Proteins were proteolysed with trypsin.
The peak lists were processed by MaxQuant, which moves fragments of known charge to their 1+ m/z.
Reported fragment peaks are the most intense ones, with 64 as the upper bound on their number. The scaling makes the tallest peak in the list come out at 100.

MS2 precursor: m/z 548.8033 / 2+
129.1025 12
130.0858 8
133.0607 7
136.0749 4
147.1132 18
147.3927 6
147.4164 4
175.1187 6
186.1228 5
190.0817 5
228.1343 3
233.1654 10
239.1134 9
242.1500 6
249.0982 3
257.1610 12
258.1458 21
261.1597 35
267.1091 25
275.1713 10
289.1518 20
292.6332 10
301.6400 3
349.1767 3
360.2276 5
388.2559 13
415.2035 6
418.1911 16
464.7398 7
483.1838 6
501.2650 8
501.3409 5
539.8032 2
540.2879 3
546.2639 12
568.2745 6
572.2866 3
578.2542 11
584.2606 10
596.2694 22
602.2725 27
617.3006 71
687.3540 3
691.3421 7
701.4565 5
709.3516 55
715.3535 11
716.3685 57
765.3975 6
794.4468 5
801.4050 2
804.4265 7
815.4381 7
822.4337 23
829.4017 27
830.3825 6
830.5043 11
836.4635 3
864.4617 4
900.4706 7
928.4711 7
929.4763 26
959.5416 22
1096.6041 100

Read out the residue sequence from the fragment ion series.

The uncharged mass of the precursor at m/z 548.8033 (2+) is 1095.592 Da.

Here is the y series, read from the C-terminus and starting from water plus a proton (19.018):
y1 147.1132: +128.0954 = K
y2 275.1713: +128.0581 = Q
y3 388.2559: +113.0846 = L/I
y4 501.3409: +113.0850 = L/I
y6 701.4565: +200.1156 = a gap (could be L/I + S, or T + V, in either order)
y7 830.5043: +129.0478 = E
y8 959.5416: +129.0373 = E
Beyond the last y ion, up to the whole peptide (MH+): 137.06 = H

From a start of one proton (1.007), the b ions read from the N-terminal end:
b2 267.1091: +266.1018 = a gap (could be E + H, in either order)
b4 483.1838: +216.0747 = a gap (could be D + T, or E + S, in either order)
b5 596.2694: +113.0856 = L/I
b6 709.3516: +113.0822 = L/I
b7 822.4337: +113.0821 = L/I
From the last b ion to the whole peptide (MH+, less water): 256.16 = a gap (could be K + Q, in either order)

Across the two ladders, b 483.1838 to the complement of y 701.4565: 87.03 = S

The peptide in the match is HEESILLQK, at 1095.592 Da by calculation. Telling L from I takes more than these masses.

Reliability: 99%
Interpreted peaks: parent 1096.6041 | b6 709.3516 | b2 267.1091 | b7 822.4337 | b5 596.2694 | y8 959.5416 | y2-NH3 258.1458 | y1 147.1132 | y3 388.2559 | y1-H2O 129.1025 | y2-H2O 257.1610 | b5-H2O 578.2542 | y7 830.5043 | y2 275.1713 | a2 239.1134 | y1-NH3 130.0858 | b7-H2O 804.4265 | b6-H2O 691.3421 | b4 483.1838 | a5 568.2745 | y4 501.3409 | y6 701.4565 | a7 794.4468 | b2-H2O 249.0982 | parent-NH3 2+ 540.2879 | parent-H2O 2+ 539.8032